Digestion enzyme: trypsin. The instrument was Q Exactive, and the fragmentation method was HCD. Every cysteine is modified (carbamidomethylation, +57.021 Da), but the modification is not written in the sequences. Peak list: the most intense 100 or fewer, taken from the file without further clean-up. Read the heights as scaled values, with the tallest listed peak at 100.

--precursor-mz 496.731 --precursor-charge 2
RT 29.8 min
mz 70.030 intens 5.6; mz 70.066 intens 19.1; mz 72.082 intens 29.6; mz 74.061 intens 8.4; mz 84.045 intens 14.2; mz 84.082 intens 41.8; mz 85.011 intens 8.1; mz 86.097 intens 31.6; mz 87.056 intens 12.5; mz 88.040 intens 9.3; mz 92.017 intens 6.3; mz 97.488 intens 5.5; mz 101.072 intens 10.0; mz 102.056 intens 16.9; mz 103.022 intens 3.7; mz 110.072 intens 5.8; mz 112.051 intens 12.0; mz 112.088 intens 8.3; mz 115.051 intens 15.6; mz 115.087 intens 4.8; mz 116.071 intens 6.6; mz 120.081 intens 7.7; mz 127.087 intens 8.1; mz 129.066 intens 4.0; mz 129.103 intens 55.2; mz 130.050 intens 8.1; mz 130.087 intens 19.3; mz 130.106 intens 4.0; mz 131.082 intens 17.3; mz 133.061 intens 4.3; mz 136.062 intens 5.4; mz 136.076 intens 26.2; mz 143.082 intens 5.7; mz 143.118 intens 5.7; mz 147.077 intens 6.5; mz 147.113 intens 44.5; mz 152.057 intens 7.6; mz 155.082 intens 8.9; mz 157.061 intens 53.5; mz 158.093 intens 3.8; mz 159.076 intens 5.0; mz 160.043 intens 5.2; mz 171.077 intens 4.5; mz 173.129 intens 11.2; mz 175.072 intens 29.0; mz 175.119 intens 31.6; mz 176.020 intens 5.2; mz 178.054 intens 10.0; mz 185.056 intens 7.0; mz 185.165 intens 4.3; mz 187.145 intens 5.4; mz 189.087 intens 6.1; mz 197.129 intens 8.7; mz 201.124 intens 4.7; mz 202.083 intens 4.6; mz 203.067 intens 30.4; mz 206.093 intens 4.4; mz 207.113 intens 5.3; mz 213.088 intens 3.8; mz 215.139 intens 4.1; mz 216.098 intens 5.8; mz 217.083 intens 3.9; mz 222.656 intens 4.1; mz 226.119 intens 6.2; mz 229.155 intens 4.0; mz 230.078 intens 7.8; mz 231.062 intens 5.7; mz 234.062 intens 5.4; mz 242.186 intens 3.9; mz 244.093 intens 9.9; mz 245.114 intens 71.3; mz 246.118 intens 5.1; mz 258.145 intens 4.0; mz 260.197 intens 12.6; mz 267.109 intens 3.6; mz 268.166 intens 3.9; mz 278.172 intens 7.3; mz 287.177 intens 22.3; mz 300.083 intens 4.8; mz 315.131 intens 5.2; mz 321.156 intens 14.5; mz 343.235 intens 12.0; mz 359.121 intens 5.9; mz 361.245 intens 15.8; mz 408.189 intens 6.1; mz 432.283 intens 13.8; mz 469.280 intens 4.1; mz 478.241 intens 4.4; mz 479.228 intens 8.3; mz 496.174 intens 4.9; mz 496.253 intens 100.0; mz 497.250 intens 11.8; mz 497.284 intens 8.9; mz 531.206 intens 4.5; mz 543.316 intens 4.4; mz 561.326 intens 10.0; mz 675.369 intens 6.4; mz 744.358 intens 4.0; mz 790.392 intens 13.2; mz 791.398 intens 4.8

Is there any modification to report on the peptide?
No reportable modification.

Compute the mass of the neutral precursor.
That works out to 991.447 Da: (m/z − 1.00728) × 2.

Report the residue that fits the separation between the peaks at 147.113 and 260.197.
The separation is 113.084, consistent with leucine or isoleucine (L/I) at residue mass 113.084.

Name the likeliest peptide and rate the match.
SDDNEATLK
Probability: 99%

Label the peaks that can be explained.
74.061,immonium T
84.045,immonium E-H2O
84.082,immonium K-NH3
86.097,immonium L/I
87.056,immonium N
88.040,immonium D
102.056,immonium E
129.103,y1-H2O
130.087,y1-NH3
130.106,y1-H2O isotope
147.113,y1
175.072,a2
185.056,b2-H2O
203.067,b2
242.186,y2-H2O
260.197,y2
300.083,b3-H2O
315.131,int. NEA
343.235,y3-H2O
359.121,int. DNE
361.245,y3
432.283,y4
543.316,y5-H2O
561.326,y5
675.369,y6
790.392,y7
791.398,y7 isotope

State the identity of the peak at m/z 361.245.
The peak at m/z 361.245 is the ion y3, which here means the last 3 residues (TLK), charge 1+.

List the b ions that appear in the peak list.
b2.

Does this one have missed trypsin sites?
None present.

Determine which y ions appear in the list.
y1, y2, y3, y4, y5, y6 and y7.